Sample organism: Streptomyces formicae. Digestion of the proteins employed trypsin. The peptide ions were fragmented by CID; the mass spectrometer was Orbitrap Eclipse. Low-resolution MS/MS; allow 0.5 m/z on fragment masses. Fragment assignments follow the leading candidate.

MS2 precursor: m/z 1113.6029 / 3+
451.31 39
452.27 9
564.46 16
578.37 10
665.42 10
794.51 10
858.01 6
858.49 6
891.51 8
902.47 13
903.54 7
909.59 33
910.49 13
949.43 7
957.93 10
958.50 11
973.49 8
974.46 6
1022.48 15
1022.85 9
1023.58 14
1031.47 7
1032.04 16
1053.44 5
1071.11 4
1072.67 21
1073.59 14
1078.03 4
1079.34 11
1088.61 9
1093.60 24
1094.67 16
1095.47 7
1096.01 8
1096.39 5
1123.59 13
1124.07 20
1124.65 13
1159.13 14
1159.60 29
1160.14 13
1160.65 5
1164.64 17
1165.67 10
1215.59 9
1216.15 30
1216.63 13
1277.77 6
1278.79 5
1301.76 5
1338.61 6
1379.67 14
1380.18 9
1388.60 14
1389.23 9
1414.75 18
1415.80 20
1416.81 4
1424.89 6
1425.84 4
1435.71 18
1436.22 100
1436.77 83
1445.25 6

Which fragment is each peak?
ion	m/z
y1+	451.31
y2+	564.46
y3+	665.42
y4+	794.51
y5+	909.59
y7+	1093.60
y8+	1164.64
y9+	1277.77
y10+	1424.89
b3+	578.37
b6+	902.47
b7+	973.49
b8+	1072.67
b10+	1301.76
b11+	1414.75
b14++	858.01
b16++	957.93
b17++	1031.47
b19++	1124.07
b20++	1159.60
b21++	1215.59
y5-H2O+	891.51
b25-H2O++	1436.22
y6+ or b17-H2O++	1022.48
y1+ 13C	452.27
b6+ 13C	903.54
y5+ 13C	910.49
b7+ 13C	974.46
b8+ 13C	1073.59
y7+ 13C	1094.67
y8+ 13C	1165.67
y9+ 13C	1278.79
y10+ 13C	1425.84

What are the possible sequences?
  [+304.2071]-ATTPQVAVNDIGNEEAFLAAIDETIK[+304.2071] (99%)

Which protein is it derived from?
Small ribosomal subunit protein bS1 (KY5_1952c, A0A291Q595), residues 9 to 34; the same sequence is also encoded elsewhere (other genes: 1).

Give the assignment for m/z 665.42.
The peak at m/z 665.42 is assigned to y3+, which represents the last 3 residues (TIK), charge 1+.